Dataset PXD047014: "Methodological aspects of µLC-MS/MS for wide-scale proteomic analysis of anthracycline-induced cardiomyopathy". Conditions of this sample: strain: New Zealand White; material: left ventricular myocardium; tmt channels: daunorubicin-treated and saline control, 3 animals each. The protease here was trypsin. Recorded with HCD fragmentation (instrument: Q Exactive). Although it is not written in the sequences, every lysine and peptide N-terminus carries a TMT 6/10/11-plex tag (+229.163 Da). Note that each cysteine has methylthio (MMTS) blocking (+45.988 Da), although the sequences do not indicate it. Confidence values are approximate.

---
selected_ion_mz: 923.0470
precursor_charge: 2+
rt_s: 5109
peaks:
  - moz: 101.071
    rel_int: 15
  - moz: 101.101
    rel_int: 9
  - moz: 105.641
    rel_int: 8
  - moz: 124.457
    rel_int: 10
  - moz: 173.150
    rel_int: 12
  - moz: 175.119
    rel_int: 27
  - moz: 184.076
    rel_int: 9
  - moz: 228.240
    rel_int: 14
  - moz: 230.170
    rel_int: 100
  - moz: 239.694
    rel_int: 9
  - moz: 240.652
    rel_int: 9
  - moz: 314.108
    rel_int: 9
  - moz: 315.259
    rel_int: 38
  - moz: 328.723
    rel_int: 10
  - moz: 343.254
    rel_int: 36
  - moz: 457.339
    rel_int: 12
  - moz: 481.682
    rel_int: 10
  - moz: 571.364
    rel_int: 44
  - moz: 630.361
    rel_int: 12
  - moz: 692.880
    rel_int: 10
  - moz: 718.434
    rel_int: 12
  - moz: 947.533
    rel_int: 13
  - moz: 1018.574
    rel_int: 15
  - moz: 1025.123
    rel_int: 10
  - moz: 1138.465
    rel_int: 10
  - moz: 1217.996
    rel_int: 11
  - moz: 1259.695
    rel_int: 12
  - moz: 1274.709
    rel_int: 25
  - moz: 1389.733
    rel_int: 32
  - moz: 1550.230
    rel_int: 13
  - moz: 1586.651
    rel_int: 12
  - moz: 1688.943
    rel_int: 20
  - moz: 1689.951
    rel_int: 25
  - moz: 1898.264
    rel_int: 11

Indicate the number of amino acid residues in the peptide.
Residues: 14.

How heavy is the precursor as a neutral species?
Computed: 1844.079 Da. Method: (m/z − 1.00728) × 2.

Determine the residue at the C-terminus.
Arginine, written R.

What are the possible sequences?
  LLDFTQAQLLQGLR	99%

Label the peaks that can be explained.
101.071 immonium Q; 175.119 y1; 230.170 intact tag; 315.259 a1; 343.254 b1; 571.364 b3; 718.434 b4; 947.533 b6; 1018.574 b7; 1259.695 b9; 1274.709 y11; 1389.733 y12

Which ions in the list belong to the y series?
y1, y11 and y12.

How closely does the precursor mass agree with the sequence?
m/z calculated: 923.0434. Resulting error: +3.9 ppm.

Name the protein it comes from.
NBAS subunit of NRZ tethering complex (NBAS, G1T9J3), residues 1639 to 1652.